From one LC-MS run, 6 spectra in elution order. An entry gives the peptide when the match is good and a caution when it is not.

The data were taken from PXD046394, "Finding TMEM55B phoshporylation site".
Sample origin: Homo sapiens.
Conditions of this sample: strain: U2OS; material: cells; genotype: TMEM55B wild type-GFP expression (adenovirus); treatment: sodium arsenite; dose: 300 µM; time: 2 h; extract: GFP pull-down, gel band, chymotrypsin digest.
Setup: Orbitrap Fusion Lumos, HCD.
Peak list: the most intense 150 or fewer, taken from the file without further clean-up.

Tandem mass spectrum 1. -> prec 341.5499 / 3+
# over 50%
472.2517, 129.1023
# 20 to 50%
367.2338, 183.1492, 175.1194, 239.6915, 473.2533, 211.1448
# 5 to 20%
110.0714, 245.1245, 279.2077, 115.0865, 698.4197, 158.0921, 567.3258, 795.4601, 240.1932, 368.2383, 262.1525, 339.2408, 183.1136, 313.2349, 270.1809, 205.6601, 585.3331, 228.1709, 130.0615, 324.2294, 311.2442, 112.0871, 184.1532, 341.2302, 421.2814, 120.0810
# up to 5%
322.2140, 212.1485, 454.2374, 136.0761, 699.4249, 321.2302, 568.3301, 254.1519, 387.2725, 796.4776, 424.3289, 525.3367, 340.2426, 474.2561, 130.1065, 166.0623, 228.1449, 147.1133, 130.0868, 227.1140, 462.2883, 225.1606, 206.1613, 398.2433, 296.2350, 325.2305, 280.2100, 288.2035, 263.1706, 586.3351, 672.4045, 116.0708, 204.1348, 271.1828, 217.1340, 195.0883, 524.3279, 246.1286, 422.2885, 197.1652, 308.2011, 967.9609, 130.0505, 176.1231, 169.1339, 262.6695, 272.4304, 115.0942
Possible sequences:
  VKPLLQ[Ammonia-loss]VSR 70%
Peaks accounted for: imm. R-NH3 112.0871, y1-NH3 158.0921, y1 175.1194, y1 13C 176.1231, b2-NH3 211.1448, b2-NH3 13C 212.1485, b2 228.1709, y2-NH3 245.1245, y2-NH3 13C 246.1286, y2 262.1525, b3-NH3 308.2011, internal-PLL 324.2294, internal-PLL 13C 325.2305, internal-KPL 339.2408, internal-KPL 13C 340.2426, y7++ 398.2433, b4-NH3 421.2814, b4-NH3 13C 422.2885, y4-H2O 454.2374, y8++ 462.2883, y4 472.2517, y4 13C 473.2533, y4 13C2 474.2561, y5-H2O 567.3258, y5-H2O 13C 568.3301, y5 585.3331, y5 13C 586.3351, y6 698.4197, y6 13C 699.4249

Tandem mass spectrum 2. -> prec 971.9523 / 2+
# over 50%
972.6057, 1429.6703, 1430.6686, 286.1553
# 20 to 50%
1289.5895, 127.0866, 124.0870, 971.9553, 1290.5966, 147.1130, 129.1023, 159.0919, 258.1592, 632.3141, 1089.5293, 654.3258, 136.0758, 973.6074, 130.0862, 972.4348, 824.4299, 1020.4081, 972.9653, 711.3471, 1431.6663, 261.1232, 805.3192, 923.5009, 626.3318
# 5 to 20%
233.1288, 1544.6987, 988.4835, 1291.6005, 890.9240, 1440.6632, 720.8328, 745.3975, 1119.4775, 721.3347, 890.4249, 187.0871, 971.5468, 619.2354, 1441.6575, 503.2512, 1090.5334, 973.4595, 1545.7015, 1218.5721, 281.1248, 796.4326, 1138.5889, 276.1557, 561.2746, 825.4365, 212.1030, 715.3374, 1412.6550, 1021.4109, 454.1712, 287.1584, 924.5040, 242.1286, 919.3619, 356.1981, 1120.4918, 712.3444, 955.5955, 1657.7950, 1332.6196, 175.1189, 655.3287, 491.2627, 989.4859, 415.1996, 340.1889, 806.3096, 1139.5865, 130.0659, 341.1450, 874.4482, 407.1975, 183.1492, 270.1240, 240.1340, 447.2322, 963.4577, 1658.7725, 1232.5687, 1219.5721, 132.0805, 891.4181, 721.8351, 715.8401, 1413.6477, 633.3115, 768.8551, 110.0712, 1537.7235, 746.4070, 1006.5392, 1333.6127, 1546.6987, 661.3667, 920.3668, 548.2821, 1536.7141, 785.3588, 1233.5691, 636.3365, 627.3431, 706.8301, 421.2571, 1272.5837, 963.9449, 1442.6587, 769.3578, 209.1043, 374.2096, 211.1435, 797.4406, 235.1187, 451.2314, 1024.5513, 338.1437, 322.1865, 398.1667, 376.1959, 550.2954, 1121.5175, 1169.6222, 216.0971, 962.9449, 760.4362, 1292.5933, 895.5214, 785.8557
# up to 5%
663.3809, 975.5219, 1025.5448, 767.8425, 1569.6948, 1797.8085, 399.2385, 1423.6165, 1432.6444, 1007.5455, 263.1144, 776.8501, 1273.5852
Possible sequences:
  YPIEHGIITNWD[Dehydrated]DMEK 70%
  YPIEHGIITNWDD[Dehydrated]MEK 20%
Positional isomers that this scan does not fully resolve.
Peaks accounted for for the leading candidate: imm. H 110.0712, y1-H2O 129.1023, y1-NH3 130.0862, imm. Y 136.0758, y1 147.1130, imm. W 159.0919, a2 233.1288, b2 261.1232, y2 276.1557, internal-PIE 340.1889, b3-H2O 356.1981, b3 374.2096, y3 407.1975, internal-HGII 421.2571, b4 503.2512, y5 619.2354, b11-NH3++ 654.3258, b12++ 711.3471, y12++ 720.8328, y12++ 13C 721.3347, y12++ 13C2 721.8351, b13++ 768.8551, b13++ 13C 769.3578, y13++ 785.3588, y13++ 13C 785.8557, y6 805.3192, y15++ 890.4249, y15++ 13C 890.9240, y15++ 13C2 891.4181, y7 919.3619, y7 13C 920.3668, b8 923.5009, b8 13C 924.5040, p-H2O++ 962.9449, p++ 971.9553, b9-H2O 1006.5392, b9-H2O 13C 1007.5455, y8 1020.4081, y8 13C 1021.4109, b9 1024.5513, b10 1138.5889, b10 13C 1139.5865, y12-NH3 1423.6165, y12 1440.6632, y12 13C 1441.6575, y12 13C2 1442.6587, b13 1536.7141, b13 13C 1537.7235, y13 1569.6948

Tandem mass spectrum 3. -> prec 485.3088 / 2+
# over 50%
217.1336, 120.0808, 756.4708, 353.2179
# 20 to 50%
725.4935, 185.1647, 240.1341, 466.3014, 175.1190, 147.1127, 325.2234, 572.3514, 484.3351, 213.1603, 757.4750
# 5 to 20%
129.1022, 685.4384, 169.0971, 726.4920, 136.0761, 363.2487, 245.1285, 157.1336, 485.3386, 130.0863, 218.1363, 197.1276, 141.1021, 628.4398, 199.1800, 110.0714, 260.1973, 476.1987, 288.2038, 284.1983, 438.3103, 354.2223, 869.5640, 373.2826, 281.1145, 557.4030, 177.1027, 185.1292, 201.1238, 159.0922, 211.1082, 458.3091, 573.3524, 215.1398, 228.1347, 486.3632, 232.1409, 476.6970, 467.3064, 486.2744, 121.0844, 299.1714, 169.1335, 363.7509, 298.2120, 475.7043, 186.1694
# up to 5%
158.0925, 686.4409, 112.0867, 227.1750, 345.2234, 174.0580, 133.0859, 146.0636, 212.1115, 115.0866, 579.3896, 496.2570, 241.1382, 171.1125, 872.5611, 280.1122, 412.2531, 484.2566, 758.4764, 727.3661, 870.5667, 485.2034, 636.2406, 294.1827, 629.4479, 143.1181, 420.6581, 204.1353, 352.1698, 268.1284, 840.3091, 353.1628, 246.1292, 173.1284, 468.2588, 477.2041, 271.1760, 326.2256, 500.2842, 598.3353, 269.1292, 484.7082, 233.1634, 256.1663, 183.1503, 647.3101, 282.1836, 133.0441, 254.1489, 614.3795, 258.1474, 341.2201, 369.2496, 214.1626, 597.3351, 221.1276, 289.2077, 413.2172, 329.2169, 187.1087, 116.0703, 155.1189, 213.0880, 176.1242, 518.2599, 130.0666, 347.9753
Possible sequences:
  PFPAAIILK 99%
Modified residues: none; Chemical formula: C49H80N10O10; Bond coverage: 7 of 8; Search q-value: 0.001; Species: Homo sapiens
Peaks accounted for: imm. F 120.0808, imm. F 13C 121.0844, y1-H2O 129.1022, y1-NH3 130.0863, y1 147.1127, a2 217.1336, a2 13C 218.1363, internal-PAA 240.1341, internal-PAA 13C 241.1382, b2 245.1285, b2 13C 246.1292, internal-AAI 256.1663, y2 260.1973, internal-AII 298.2120, internal-PAAI 353.2179, internal-PAAI 13C 354.2223, y7++ 363.2487, y7++ 13C 363.7509, internal-AAII 369.2496, y3 373.2826, b4 413.2172, internal-PAAII 466.3014, internal-PAAII 13C 467.3064, y5 557.4030, internal-PAAIIL 579.3896, b6 597.3351, y6 628.4398, y6 13C 629.4479, y7 725.4935, y7 13C 726.4920, y8 872.5611

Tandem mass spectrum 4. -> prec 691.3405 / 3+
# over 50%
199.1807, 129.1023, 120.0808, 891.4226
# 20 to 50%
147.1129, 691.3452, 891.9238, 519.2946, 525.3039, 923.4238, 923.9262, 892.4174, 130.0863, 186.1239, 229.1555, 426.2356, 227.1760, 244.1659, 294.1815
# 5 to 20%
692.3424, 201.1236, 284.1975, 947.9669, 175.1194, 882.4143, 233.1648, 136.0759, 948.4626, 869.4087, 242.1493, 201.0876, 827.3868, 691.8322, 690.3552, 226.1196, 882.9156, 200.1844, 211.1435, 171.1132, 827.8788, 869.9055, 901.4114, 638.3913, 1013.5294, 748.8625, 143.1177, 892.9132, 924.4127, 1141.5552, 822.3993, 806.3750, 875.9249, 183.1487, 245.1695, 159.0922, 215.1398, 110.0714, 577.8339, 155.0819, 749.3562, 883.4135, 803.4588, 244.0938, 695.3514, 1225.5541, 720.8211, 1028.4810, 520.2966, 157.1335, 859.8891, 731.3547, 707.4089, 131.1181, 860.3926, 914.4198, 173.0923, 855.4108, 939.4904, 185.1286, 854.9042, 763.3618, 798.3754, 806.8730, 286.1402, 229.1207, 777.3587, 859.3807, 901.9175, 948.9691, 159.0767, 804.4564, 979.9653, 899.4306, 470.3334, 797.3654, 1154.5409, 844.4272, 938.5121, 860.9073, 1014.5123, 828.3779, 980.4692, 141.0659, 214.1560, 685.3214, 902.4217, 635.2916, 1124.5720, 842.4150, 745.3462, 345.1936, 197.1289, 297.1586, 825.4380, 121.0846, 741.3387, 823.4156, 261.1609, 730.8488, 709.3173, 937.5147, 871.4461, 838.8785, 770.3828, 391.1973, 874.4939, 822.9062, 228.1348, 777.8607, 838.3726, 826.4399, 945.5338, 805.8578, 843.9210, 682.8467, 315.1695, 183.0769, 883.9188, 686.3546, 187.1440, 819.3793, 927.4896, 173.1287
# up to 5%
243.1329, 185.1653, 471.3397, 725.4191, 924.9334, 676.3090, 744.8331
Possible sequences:
  IIGLDQVAGM[Oxidation]SETALPGAFK and a calcium ion in place of two protons (+37.947 Da), position not fixed by the fragments 40%
Peaks accounted for: imm. F 120.0808, imm. F 13C 121.0846, y1-H2O 129.1023, y1-NH3 130.0863, y1 147.1129, a2 199.1807, a2 13C 200.1844, internal-PGA 226.1196, b2 227.1760, internal-VAG 228.1348, b3 284.1975, internal-GLD 286.1402, y2 294.1815, y5 519.2946, y5 13C 520.2966, p+++ 691.3452, y16-CH4SO++ 806.3750, y16-CH4SO++ 13C 806.8730, y16++ 838.3726, y16++ 13C 838.8785, y18-CH4SO++ 891.4226, y18-CH4SO++ 13C 891.9238, y18-CH4SO++ 13C2 892.4174, y18-CH4SO++ 13C3 892.9132, y18-H2O++ 914.4198, y18++ 923.4238, y18++ 13C 923.9262, y19-CH4SO++ 947.9669, y19-CH4SO++ 13C 948.4626, y19-CH4SO++ 13C2 948.9691, y19++ 979.9653, y19++ 13C 980.4692

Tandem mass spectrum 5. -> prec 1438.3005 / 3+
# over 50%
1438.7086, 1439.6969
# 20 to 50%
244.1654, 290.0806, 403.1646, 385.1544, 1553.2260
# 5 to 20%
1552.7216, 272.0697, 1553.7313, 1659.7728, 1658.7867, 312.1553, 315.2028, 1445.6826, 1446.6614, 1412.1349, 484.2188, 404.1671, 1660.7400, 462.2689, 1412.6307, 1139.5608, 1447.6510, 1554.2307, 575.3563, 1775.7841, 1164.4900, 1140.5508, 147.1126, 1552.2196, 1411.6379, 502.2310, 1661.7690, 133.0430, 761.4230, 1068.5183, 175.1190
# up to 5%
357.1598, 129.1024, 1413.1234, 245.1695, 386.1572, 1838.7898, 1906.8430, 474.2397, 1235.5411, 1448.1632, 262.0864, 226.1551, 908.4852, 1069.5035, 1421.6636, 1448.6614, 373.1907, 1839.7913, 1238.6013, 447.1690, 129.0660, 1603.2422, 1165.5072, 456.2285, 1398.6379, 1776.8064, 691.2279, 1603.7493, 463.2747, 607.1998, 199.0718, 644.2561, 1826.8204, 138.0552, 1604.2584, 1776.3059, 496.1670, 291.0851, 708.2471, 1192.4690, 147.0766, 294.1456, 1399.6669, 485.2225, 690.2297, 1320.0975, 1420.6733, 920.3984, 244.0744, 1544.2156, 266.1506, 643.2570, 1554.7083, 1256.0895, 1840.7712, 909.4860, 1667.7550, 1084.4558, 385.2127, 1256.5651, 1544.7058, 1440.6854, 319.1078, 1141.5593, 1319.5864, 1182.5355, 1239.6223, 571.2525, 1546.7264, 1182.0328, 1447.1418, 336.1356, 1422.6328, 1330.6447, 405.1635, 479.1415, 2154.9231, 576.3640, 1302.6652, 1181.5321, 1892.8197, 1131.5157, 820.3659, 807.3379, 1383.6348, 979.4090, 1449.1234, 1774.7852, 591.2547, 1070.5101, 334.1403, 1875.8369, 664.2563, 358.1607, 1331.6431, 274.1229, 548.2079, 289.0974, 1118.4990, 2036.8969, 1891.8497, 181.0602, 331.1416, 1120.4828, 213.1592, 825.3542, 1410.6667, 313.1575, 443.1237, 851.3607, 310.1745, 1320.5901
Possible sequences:
  EC[Carbamidomethyl]LVC[Carbamidomethyl]TGC[Carbamidomethyl]QTPLAGQQFTSRDEDPYC[Carbamidomethyl]VAC[Carbamidomethyl]FGELFAPK isolated at M+1 35%
  EC[Carbamidomethyl]LVC[Carbamidomethyl]TGC[Carbamidomethyl]Q[Deamidated]TPLAGQQFTSRDEDPYC[Carbamidomethyl]VAC[Carbamidomethyl]FGELFAPK 25%
  EC[Carbamidomethyl]LVC[Carbamidomethyl]TGC[Carbamidomethyl]QTPLAGQQ[Deamidated]FTSRDEDPYC[Carbamidomethyl]VAC[Carbamidomethyl]FGELFAPK 15%
Peaks accounted for for the leading candidate: internal-AG 129.0660, y1-H2O 129.1024, imm. C(cam) 133.0430, y1 147.1126, internal-LV 213.1592, y2-H2O 226.1551, y2 244.1654, y2 13C 245.1695, a2 262.0864, b2-H2O 272.0697, internal-C[Carbamidomethyl]L 274.1229, internal-C[Carbamidomethyl]Q 289.0974, b2 290.0806, b2 13C 291.0851, y3 315.2028, internal-C[Carbamidomethyl]TG 319.1078, internal-C[Carbamidomethyl]VA 331.1416, internal-FGE 334.1403, internal-C[Carbamidomethyl]LV 373.1907, b3-H2O 385.1544, b3-H2O 13C 386.1572, b3 403.1646, b3 13C 404.1671, internal-TGC[Carbamidomethyl]Q 447.1690, y4 462.2689, y4 13C 463.2747, a4 474.2397, internal-C[Carbamidomethyl]TGC[Carbamidomethyl] 479.1415, b4-H2O 484.2188, b4-H2O 13C 485.2225, b4 502.2310, y5 575.3563, y5 13C 576.3640, b5-H2O 644.2561, y7 761.4230, y8 908.4852, y8 13C 909.4860, y9 1068.5183, y10 1139.5608, y20++ 1181.5321, y20++ 13C 1182.0328, y20++ 13C2 1182.5355, y11 1238.6013, y12 1398.6379, y24++ 1411.6379, y24++ 13C 1412.1349, y24++ 13C2 1412.6307, y24++ 13C3 1413.1234, y25++ 1447.1418, y25++ 13C 1447.6510, y25++ 13C2 1448.1632, y25++ 13C3 1448.6614, b25-NH3++ 1449.1234, y27++ 1552.2196, y27++ 13C 1552.7216, y27++ 13C2 1553.2260, y27++ 13C3 1553.7313, y14 1658.7867

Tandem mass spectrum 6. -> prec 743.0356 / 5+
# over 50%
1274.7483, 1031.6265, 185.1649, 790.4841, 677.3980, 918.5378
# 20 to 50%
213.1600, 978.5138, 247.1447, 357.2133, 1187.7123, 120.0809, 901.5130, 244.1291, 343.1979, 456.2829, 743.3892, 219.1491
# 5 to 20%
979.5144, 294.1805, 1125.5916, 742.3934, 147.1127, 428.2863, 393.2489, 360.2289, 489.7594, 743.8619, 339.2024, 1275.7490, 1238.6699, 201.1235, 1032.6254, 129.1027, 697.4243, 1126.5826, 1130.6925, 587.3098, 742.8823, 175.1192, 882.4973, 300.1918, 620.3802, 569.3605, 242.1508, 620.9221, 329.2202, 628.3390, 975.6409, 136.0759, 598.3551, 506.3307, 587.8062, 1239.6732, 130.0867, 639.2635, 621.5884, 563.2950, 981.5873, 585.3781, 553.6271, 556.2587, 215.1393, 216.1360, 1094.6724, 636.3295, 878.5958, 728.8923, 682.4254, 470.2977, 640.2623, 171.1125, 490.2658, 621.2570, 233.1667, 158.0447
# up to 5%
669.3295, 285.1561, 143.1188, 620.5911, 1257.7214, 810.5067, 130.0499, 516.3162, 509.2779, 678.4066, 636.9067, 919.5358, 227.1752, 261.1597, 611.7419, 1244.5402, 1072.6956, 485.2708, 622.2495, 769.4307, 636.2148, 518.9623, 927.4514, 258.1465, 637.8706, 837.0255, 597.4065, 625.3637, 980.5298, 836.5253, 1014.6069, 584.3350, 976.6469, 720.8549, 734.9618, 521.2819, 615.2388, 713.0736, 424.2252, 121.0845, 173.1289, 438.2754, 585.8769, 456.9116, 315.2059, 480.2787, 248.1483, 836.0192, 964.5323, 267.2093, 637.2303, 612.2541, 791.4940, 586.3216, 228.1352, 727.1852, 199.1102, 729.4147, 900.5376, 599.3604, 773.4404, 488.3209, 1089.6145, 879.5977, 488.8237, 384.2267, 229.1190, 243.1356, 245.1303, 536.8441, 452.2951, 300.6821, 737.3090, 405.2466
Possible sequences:
  AVLPPTLPQPASHFPPPPPPPPLPPPPPPLAPVLLR isolated at M+2 70%
Peaks accounted for: imm. F 120.0809, imm. F 13C 121.0845, a2 143.1188, b2 171.1125, y1 175.1192, y9++ 488.3209, y9++ 13C 488.8237, y10++ 536.8441, y11++ 585.3781, y11++ 13C 585.8769, y5 597.4065, y13++ 682.4254, b14++ 728.8923, y16++ 836.0192, y16++ 13C 836.5253, y16++ 13C2 837.0255, y8 878.5958, y8 13C 879.5977, b9-NH3 900.5376, y9 975.6409, y9 13C 976.6469, y19++ 981.5873, b10 1014.6069, y10 1072.6956